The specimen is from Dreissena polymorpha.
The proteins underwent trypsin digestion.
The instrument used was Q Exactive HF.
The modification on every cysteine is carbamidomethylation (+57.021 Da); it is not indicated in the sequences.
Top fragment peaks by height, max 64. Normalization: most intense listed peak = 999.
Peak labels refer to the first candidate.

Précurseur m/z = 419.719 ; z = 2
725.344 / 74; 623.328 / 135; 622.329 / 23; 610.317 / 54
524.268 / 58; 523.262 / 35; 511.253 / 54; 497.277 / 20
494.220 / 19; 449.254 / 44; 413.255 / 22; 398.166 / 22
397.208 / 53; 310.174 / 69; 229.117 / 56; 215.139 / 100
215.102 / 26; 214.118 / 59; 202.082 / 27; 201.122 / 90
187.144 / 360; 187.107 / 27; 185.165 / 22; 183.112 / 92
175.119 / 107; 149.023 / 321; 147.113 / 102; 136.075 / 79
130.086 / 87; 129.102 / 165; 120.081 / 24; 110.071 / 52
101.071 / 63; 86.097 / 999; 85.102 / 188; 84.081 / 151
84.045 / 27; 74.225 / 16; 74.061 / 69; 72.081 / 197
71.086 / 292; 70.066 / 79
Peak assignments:
ion	m/z
Imm-V	72.081
Imm-K-NH3	84.081
Imm-L/I	86.097
y1-H2O	129.102
y1-NH3	130.086
Imm-Y	136.075
y1	147.113
internal DV-CO	187.107
a2	201.122
internal NS	202.082
internal VN	214.118
internal DV	215.102
b2	229.117
y2	310.174
y3	397.208
y4-NH3	494.220
y4	511.253
y5	610.317
y6	725.344
Peptide matches: {"LDVNSYK": "very high"}
Mods: none
Chemical formula: C37H59N9O13
Calculated monoisotopic mass: 837.4232 Da
Share of listed intensity explained: 52%
Bonds covered: 6 of 6